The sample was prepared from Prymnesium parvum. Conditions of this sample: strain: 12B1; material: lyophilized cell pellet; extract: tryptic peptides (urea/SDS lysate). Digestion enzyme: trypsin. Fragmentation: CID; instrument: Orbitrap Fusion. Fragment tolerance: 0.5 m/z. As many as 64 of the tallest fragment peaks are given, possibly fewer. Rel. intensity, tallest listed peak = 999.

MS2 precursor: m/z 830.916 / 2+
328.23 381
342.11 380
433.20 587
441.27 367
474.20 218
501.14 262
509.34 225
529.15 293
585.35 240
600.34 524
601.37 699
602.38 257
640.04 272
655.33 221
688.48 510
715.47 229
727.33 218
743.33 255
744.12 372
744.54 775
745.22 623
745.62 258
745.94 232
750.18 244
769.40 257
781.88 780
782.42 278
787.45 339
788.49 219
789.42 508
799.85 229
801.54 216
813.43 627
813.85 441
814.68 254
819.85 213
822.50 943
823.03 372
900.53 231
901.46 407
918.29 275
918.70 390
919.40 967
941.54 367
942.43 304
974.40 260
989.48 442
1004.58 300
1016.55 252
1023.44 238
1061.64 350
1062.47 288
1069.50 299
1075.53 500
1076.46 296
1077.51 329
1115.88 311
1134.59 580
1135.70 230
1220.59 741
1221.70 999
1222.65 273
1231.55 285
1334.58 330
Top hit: VPMISGSASSPTLSNGR
Estimated probability: 0.99
Other contenders: n/a
PTMs: none; Elemental formula: C68H117N21O25S; Bond coverage: 8 of 16; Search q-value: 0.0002; Taxon: Prymnesium parvum; Neutral mass: 1659.817 Da
Marked peaks: b3+ at 328.23 | y4+ at 433.20 | b4+ at 441.27 | b6+ at 585.35 | b7-NH3+ at 655.33 | y7-NH3+ at 727.33 | b8+ at 743.33 | y7+ at 744.54 | y16++ at 781.88 | y10+ at 989.48 | y13+ at 1220.59